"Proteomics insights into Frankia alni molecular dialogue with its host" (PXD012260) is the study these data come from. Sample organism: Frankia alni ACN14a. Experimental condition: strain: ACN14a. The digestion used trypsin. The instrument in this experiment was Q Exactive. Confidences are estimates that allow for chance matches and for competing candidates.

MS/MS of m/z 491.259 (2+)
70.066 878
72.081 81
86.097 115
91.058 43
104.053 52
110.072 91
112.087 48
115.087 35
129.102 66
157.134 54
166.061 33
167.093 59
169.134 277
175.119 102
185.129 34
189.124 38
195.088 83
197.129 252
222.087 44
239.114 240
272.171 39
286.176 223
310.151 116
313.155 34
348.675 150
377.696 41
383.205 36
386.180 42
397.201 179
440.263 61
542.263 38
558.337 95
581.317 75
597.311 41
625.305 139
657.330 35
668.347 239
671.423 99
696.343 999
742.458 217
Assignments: 189.124 = y2+ | 286.176 = y3+ | 386.180 = b4+ | 625.305 = b7+ | 313.155 = b7++ | 696.343 = b8+ | 348.675 = b8++ | 397.201 = b9++ | 597.311 = a7+ | 668.347 = a8+ | 169.134 = int PV-CO | 197.129 = int PV | 70.066 = P immonium | 72.081 = V immonium | 112.087 = R-NH3 immonium
Ranked matches:
#1 DGGRPAAAPVA, probability 0.90
Calculated monoisotopic mass: 980.5039 Da
Bonds covered: 4 of 10
Protein: 2-isopropylmalate synthase (leuA, Q0RDJ1)
Residues: 589-599
Taxon: Frankia alni
Precursor neutral mass: 980.503 Da
Further peaks fit a co-eluting peptide: THALGLAAAR (2+, m/z 490.78): 175.119 = y1+ | 239.114 = b2+ | 310.151 = b3+ | 558.337 = y6+ | 671.423 = y7+ | 742.458 = y8+